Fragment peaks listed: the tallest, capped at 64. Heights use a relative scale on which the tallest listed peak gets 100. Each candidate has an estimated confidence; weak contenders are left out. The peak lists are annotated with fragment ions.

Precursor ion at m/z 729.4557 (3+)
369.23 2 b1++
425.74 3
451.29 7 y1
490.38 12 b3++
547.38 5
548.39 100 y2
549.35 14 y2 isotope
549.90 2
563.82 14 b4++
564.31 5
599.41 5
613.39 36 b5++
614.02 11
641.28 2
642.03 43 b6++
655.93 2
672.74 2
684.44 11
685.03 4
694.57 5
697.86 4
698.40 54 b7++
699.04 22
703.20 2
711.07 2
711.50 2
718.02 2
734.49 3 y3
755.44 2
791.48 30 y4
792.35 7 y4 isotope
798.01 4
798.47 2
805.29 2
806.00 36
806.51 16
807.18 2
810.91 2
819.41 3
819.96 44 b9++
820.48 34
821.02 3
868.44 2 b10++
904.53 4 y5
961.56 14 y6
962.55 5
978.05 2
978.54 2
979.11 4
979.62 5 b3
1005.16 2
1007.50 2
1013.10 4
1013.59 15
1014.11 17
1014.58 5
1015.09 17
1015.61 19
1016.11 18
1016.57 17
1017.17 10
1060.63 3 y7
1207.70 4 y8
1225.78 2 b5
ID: [TMTpro]-K[TMTpro]LEFVGIGWPK[TMTpro]
Certainty: almost certain, 99%
Molecular formula: C87[13C]21H171N17[15N]6O23
Calculated mass: 2185.3445 Da
Organism: Streptomyces formicae
Measured neutral mass: 2185.345 Da

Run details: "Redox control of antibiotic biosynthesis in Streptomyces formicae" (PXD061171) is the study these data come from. Derived from Streptomyces formicae. Experimental condition: material: whole-cell biomass; medium: SFM agar; time: 5 days growth. Digestion enzyme: trypsin. Run on Orbitrap Eclipse, fragmented with CID. Fragments were measured at unit resolution, so match them within 0.5 m/z.